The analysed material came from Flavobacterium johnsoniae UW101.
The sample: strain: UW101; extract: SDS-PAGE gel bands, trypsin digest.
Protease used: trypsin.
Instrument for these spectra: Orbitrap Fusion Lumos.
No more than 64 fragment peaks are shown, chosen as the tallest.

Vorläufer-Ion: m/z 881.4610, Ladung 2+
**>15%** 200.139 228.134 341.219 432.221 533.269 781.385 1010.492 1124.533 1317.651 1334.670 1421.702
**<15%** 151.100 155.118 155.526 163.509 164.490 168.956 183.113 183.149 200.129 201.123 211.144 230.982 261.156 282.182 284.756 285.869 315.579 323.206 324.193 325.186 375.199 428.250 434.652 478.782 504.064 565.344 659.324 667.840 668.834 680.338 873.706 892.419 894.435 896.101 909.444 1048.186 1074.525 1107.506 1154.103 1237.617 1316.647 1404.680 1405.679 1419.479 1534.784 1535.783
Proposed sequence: NILSPLNTQTFTGNNK, probability 0.99
Formula: C76H124N22O26
Calculated monoisotopic mass: 1760.9057 Da
Explained intensity: 83%
Backbone bonds with an ion: 13 of 15
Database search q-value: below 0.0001
Source protein: YD repeat protein (Fjoh_2667, A5FDH9)
Taxon: Flavobacterium johnsoniae
Neutral mass: 1760.907 Da
Stretches of unproven order: N1-I2, N15-K16
Annotation: {"internal LS-H2O": 183.113, "internal PL-CO": 183.149, "a2+": 200.139, "internal LS": 201.123, "internal PL": 211.144, "b2+": 228.134, "y2+": 261.156, "b3-H2O+": 323.206, "b3-NH3+": 324.193, "internal PLN": 325.186, "b3+": 341.219, "y3+": 375.199, "b4+": 428.250, "y4+": 432.221, "y5+": 533.269, "y12-NH3++": 659.324, "y12++": 667.840, "y6+": 680.338, "y7+": 781.385, "y8-NH3+": 892.419, "y8+": 909.444, "y9+": 1010.492, "y10-NH3+": 1107.506, "y10+": 1124.533, "y11+": 1237.617, "y12-NH3+": 1317.651, "y12+": 1334.670, "y13-NH3+": 1404.680, "y13-NH3+ isotope": 1405.679, "y13+": 1421.702, "y14+": 1534.784, "y14+ isotope": 1535.783}